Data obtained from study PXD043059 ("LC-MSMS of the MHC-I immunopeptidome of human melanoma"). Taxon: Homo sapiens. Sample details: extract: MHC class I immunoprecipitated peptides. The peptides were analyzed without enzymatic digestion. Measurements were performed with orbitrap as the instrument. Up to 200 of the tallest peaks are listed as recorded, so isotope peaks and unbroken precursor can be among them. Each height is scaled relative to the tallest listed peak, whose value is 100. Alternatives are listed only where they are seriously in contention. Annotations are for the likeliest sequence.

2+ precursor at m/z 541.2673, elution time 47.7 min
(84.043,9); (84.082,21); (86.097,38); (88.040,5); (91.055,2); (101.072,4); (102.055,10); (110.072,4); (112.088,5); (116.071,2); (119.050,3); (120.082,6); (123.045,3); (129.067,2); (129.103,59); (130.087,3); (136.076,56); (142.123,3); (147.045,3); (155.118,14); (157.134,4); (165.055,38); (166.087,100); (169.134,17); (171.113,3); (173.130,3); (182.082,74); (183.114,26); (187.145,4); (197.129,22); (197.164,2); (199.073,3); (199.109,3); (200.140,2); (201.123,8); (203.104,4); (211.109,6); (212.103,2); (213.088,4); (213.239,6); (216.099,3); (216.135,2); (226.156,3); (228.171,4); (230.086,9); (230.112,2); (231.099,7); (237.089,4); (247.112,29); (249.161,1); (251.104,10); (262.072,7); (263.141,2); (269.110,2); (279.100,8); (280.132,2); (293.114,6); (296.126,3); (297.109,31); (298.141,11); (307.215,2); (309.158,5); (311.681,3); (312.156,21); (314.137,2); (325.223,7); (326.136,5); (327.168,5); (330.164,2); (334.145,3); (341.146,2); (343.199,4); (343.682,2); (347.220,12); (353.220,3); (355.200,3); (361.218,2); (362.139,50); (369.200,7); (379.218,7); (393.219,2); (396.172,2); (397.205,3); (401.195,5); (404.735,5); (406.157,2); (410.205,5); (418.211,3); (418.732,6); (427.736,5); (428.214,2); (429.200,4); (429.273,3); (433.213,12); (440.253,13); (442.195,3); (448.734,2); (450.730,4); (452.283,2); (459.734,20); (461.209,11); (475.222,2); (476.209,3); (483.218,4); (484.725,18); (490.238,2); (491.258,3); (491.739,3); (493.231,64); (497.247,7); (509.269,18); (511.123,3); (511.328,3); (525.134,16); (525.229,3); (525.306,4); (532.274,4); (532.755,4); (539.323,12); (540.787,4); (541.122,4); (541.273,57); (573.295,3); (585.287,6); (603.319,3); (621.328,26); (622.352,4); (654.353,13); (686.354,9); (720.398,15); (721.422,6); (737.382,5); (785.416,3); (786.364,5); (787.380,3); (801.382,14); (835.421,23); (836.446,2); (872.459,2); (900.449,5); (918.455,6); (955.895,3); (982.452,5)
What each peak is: y1 182.082, y2 297.109, y3 396.172, y4 493.231, y5 621.328, y6 720.398, y7 835.421, y7²⁺ 418.211, y8 982.452, y8²⁺ 491.739, b2 247.112, b3 362.139, b4 461.209, b6 686.354, b6²⁺ 343.682, b7 785.416, b7²⁺ 393.219, b8 900.449, b8²⁺ 450.730, y2-H2O 279.100, y4-H2O 475.222, y5-H2O 603.319, y8-CH4SO 918.455, y8-CH4SO²⁺ 459.734, y8-NH3²⁺ 483.218, b2-CH4SO 183.114, b3-CH4SO 298.141, b5-CH4SO 525.306, b7-CH4SO 721.422, a3 334.145, a4 433.213, a8 872.459, parent-CH4SO²⁺ 509.269, parent-NH3²⁺ 532.755, internal-PVD 312.156, internal-VKP 325.223, internal-DVK 343.199, internal-DVKP 440.253, internal-M[+15.9949]DVK 490.238, immonium K-NH3 84.082, immonium D 88.040, immonium Y 136.076
Peptide call: VM[+15.9949]DVKPVDY, 99%
Modifications: oxidation on M2 | Error: +3.6 ppm | Intensity explained: 45% | Bond coverage: 8 of 8 | Taxon: Homo sapiens | Stretches of unproven order: none